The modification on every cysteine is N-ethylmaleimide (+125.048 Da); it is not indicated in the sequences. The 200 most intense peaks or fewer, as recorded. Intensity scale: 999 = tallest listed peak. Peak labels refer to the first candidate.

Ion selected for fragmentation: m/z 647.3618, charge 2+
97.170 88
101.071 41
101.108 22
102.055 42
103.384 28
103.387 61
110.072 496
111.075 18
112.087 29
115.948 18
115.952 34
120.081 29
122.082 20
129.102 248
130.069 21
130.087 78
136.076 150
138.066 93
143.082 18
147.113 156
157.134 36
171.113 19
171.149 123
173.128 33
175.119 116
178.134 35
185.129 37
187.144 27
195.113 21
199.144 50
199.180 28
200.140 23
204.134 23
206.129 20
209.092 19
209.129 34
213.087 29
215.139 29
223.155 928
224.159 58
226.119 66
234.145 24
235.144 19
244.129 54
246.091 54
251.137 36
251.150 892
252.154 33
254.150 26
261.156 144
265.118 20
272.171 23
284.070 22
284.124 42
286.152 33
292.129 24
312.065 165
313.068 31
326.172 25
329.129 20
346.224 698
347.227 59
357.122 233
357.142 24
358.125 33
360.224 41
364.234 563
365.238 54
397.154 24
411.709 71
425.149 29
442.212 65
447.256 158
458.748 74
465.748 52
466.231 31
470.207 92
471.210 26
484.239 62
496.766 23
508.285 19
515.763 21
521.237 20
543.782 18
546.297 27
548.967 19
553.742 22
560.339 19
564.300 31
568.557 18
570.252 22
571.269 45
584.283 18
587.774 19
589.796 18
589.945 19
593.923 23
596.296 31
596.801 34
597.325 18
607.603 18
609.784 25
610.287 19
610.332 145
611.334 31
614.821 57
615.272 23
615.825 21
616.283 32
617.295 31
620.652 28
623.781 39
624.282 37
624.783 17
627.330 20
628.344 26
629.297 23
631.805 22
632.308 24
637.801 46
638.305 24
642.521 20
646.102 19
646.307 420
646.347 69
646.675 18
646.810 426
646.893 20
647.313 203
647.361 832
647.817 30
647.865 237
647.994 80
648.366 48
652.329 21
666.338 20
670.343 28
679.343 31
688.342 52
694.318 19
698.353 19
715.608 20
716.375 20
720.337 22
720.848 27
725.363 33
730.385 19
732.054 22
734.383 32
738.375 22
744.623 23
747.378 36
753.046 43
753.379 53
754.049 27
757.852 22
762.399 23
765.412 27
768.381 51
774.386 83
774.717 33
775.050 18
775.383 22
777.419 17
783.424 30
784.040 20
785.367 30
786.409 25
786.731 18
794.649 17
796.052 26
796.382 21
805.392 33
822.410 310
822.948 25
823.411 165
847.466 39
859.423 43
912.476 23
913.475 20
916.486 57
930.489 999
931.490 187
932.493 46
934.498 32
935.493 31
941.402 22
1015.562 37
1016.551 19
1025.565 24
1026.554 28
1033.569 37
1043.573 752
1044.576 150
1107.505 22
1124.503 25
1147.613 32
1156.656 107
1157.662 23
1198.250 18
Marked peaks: 147.113 (y1 +K), 261.156 (y2 +N), 360.224 (y3 +V), 447.256 (y4 +S), 560.339 (y5 +I), 762.399 (y7 +DS), 930.489 (y9 +PA), 465.748 (y9(2+)), 1043.573 (y10 +I), 1156.656 (y11 +I), 251.150 (b2 +HI), 364.234 (b3 +I), 734.383 (b7), 847.466 (b8 +I), 934.498 (b9 +S), 1033.569 (b10 +V), 1147.613 (b11 +N), 129.102 (y1-18), 130.087 (y1-17), 244.129 (y2-17), 912.476 (y9-18), 1025.565 (y10-18), 1026.554 (y10-17), 346.224 (b3-18), 716.375 (b7-18), 916.486 (b9-18), 458.748 (b9-18(2+)), 1015.562 (b10-18), 508.285 (b10-18(2+)), 223.155 (a2), 647.361 (parent(2+)), 284.124 (int. PAD), 484.239 (int. PADSI), 571.269 (int. PADSIS), 101.108 (K immonium), 110.072 (H immonium), 111.075 (H immonium isotope), 224.159 (a2 isotope), 252.154 (b2 isotope), 347.227 (b3-18 isotope), 365.238 (b3 isotope), 647.865 (parent(2+) isotope), 648.366 (parent(2+) 2nd isotope), 913.475 (y9-18 isotope), 931.490 (y9 isotope), 932.493 (y9 2nd isotope), 1044.576 (y10 isotope), 1157.662 (y11 isotope)
Call: HIIPADSISVNK
Estimated confidence: 0.99
Modifications: none
Monoisotopic mass: 1292.7089 Da
Explained intensity: 57%
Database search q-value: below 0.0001
Source protein: Activated Cdc42 kinase-like (Ack-like, Q9I7F7)
Likely co-fragmented peptide: CQLPDGSYRK/2 at m/z 646.31, with 357.122 (b2), 470.207 (b3), 610.332 (y5), 725.363 (y6), 822.410 (y7), 935.493 (y8)

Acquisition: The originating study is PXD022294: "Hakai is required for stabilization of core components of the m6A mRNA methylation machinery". The sample originates from Drosophila melanogaster. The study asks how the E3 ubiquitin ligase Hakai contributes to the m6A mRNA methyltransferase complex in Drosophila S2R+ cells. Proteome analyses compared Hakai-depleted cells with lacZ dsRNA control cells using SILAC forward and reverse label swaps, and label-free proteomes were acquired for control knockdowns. Sample details: strain: S2R+; material: cells; genotype: control knockdown (lacZ dsRNA). The digest was prepared with trypsin. Run on Q Exactive Plus, fragmented with HCD.